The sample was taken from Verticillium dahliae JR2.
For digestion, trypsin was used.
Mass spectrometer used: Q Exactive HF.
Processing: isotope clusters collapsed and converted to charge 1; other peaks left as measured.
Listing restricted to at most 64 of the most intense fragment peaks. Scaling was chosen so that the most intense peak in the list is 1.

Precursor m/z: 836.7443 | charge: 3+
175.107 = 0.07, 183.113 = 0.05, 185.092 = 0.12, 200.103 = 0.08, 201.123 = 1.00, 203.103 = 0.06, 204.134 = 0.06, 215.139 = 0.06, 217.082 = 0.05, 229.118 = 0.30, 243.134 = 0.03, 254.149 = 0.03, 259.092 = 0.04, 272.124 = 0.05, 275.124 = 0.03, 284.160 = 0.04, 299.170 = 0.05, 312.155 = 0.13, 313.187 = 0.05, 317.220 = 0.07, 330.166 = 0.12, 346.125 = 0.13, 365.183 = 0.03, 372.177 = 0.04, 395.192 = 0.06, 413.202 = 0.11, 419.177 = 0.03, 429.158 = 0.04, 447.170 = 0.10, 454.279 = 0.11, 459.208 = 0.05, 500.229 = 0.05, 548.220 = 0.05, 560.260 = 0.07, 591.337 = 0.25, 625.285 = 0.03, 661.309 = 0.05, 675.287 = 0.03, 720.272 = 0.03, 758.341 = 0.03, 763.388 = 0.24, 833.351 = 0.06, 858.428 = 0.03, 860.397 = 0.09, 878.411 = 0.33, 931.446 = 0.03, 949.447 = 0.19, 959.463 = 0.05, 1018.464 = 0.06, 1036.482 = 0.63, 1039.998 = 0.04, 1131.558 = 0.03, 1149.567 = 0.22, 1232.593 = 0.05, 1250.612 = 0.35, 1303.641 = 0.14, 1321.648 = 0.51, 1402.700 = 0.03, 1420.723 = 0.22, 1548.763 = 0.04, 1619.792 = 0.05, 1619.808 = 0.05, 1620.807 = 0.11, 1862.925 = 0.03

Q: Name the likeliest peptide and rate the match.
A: DITTSEEIAQVATISAN(+0.98)GDHHIGK, probability 99%

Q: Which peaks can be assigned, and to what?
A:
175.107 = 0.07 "internal TT-CO", 183.113 = 0.05 "n/a", 185.092 = 0.12 "internal TT-H2O", 200.103 = 0.08 "internal AQ", 201.123 = 1.00 "a2", 203.103 = 0.06 "internal TT", 204.134 = 0.06 "y2", 215.139 = 0.06 "internal IT", 217.082 = 0.05 "internal SE", 229.118 = 0.30 "b2", 243.134 = 0.03 "internal EI", 254.149 = 0.03 "n/a", 259.092 = 0.04 "internal EE", 272.124 = 0.05 "n/a", 275.124 = 0.03 "internal HH", 284.160 = 0.04 "n/a", 299.170 = 0.05 "internal AQV", 312.155 = 0.13 "b3-H2O", 313.187 = 0.05 "internal IAQ", 317.220 = 0.07 "y3", 330.166 = 0.12 "b3", 346.125 = 0.13 "internal SEE", 365.183 = 0.03 "n/a", 372.177 = 0.04 "internal EEI", 395.192 = 0.06 "n/a", 413.202 = 0.11 "b4-H2O", 419.177 = 0.03 "internal TTSE", 429.158 = 0.04 "n/a", 447.170 = 0.10 "internal TSEE", 454.279 = 0.11 "y4", 459.208 = 0.05 "internal SEEI", 500.229 = 0.05 "b5-H2O", 548.220 = 0.05 "n/a", 560.260 = 0.07 "n/a", 591.337 = 0.25 "y5", 625.285 = 0.03 "n/a", 661.309 = 0.05 "n/a", 675.287 = 0.03 "n/a", 720.272 = 0.03 "n/a", 758.341 = 0.03 "n/a", 763.388 = 0.24 "y7", 833.351 = 0.06 "n/a", 858.428 = 0.03 "y17-NH3++", 860.397 = 0.09 "y8-H2O", 878.411 = 0.33 "y8", 931.446 = 0.03 "y9-H2O", 949.447 = 0.19 "y9", 959.463 = 0.05 "n/a", 1018.464 = 0.06 "y10-H2O", 1036.482 = 0.63 "y10", 1039.998 = 0.04 "n/a", 1131.558 = 0.03 "y11-H2O", 1149.567 = 0.22 "y11", 1232.593 = 0.05 "y12-H2O", 1250.612 = 0.35 "y12", 1303.641 = 0.14 "y13-H2O", 1321.648 = 0.51 "y13", 1402.700 = 0.03 "y14-H2O", 1420.723 = 0.22 "y14", 1548.763 = 0.04 "y15", 1619.792 = 0.05 "n/a", 1619.808 = 0.05 "y16", 1620.807 = 0.11 "n/a", 1862.925 = 0.03 "n/a"

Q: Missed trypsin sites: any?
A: Missed cleavages: none.

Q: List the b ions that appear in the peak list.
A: b2 and b3.